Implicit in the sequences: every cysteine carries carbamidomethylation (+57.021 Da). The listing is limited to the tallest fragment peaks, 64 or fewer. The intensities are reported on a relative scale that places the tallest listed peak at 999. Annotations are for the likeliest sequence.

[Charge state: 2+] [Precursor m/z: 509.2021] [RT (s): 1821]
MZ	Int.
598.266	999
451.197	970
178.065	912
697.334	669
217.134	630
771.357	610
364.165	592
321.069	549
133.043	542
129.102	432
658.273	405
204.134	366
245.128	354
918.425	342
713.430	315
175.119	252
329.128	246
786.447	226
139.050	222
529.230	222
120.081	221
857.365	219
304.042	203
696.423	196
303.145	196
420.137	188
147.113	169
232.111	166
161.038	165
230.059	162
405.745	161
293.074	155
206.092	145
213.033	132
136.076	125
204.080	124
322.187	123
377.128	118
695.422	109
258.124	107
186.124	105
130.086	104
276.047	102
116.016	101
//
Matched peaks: y1 (147.113), y2 (204.134), y3 (364.165), y4 (451.197), y5 (598.266), y6 (697.334), y7 (857.365), b2 (321.069), b3 (420.137), y1-H2O (129.102), y1-NH3 (130.086), y2-H2O (186.124), a1 (133.043), a2 (293.074), immonium F (120.081)
Putative peptide: CCVFSCGK
Reliability: 99%
Mods: only the fixed ones | Elemental formula: C40H64N12O13S3 | Monoisotopic mass: 1016.3878 Da | Bonds covered: 7 of 7 | Species: Homo sapiens | Residues whose order the peaks leave open: none

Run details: The sample analysed here came from Homo sapiens. Recorded for this sample: clinical group: histologically normal; time: adult; material: testis; extract: basic reversed-phase peptide fractionation; method: basic reversed-phase fractionation, LTQ Orbitrap Elite; fraction: 04. The peptides come from proteins digested with trypsin. Ion dissociation was performed by HCD.